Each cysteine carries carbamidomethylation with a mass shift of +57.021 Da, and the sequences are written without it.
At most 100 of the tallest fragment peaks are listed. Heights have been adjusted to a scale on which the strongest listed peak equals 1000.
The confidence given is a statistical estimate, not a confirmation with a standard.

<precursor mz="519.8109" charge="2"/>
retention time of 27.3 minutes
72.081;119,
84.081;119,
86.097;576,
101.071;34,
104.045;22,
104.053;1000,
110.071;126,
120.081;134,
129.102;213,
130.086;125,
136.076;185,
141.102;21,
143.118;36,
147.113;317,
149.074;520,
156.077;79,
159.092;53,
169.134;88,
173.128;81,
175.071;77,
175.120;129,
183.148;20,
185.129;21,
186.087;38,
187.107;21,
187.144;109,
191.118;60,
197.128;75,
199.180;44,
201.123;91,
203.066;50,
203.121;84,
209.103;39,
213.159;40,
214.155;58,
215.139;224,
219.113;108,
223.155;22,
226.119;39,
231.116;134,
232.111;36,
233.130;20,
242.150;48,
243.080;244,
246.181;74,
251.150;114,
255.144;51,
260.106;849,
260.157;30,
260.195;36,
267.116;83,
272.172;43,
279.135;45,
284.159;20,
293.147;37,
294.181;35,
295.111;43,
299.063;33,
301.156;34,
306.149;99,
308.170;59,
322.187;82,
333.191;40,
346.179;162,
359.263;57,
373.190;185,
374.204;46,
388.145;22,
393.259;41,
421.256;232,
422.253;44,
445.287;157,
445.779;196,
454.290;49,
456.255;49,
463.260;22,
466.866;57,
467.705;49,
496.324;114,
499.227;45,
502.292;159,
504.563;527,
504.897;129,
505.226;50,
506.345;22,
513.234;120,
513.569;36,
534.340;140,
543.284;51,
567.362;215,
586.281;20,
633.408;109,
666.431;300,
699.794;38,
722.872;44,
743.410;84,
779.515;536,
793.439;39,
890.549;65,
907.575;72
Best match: MQLVAHLVK
Conf.: very high
Modified residues: none
Calculated mass: 1037.6056 Da
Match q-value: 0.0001
Species: Psylliodes chrysocephalus
Precursor neutral mass: 1037.607 Da
Labelled peaks:
147.113 → y1+
246.181 → y2+
359.263 → y3+
496.324 → y4+
567.362 → y5+
666.431 → y6+
779.515 → y7+
907.575 → y8+
454.290 → y8++
260.106 → b2+
373.190 → b3+
793.439 → b7+
129.102 → y1-H2O+
130.086 → y1-NH3+
890.549 → y8-NH3+
445.779 → y8-NH3++
243.080 → b2-NH3+
232.111 → a2+
209.103 → internal-AH
213.159 → internal-LV
214.155 → internal-QL-CO
223.155 → internal-HL-CO
242.150 → internal-QL
251.150 → internal-HL
308.170 → internal-VAH
322.187 → internal-AHL
421.256 → internal-LVAH
72.081 → imm. V
84.081 → imm. K-NH3
86.097 → imm. L/I
101.071 → imm. Q
104.053 → imm. M
110.071 → imm. H

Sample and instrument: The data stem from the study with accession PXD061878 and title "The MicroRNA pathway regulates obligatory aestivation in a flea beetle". The biological material was derived from Psylliodes chrysocephalus. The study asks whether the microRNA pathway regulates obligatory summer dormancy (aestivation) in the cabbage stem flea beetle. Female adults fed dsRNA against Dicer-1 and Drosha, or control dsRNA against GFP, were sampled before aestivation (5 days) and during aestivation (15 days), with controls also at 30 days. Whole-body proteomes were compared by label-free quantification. Conditions of this sample: material: whole body, adult females (pool of 4). Proteolysis: trypsin. MS/MS on Q Exactive, fragmentation by HCD.